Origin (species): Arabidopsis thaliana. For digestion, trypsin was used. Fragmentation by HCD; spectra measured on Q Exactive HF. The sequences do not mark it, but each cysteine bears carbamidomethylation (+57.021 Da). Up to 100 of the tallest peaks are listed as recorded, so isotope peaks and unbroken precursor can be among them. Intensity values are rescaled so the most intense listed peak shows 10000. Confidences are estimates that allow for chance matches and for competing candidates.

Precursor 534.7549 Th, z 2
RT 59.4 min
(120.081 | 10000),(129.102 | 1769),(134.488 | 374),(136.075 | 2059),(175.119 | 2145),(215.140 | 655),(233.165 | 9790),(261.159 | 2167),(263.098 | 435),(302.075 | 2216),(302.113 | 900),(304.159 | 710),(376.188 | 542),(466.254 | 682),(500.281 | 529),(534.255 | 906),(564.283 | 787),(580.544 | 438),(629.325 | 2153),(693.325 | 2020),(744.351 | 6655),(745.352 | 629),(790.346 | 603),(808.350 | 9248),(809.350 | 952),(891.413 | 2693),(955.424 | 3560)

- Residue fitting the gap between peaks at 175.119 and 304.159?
  The interval measures 129.040 and matches glutamate (E), residue mass 129.043.

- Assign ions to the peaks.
  120.081 → immonium F
233.165 → a2
808.350 → y6
744.351 → y6-CH4SO
955.424 → y7
261.159 → b2
629.325 → y5-CH4SO
175.119 → y1
693.325 → y5
809.350 → y6 M+1
564.283 → y4
304.159 → y2
745.352 → y6-CH4SO M+1
790.346 → y6-H2O
376.188 → b3
500.281 → y4-CH4SO

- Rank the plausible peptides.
  LFDEM[Oxidation]LER (0.99)

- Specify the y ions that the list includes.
  y1, y2, y4, y5, y6 and y7.

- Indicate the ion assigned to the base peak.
  The m/z 120.081 peak is immonium F, meaning the immonium ion of phenylalanine.

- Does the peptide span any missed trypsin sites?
  None were missed.

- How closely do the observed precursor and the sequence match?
  Using the theoretical m/z of 534.7551, one obtains an error of -0.5 ppm.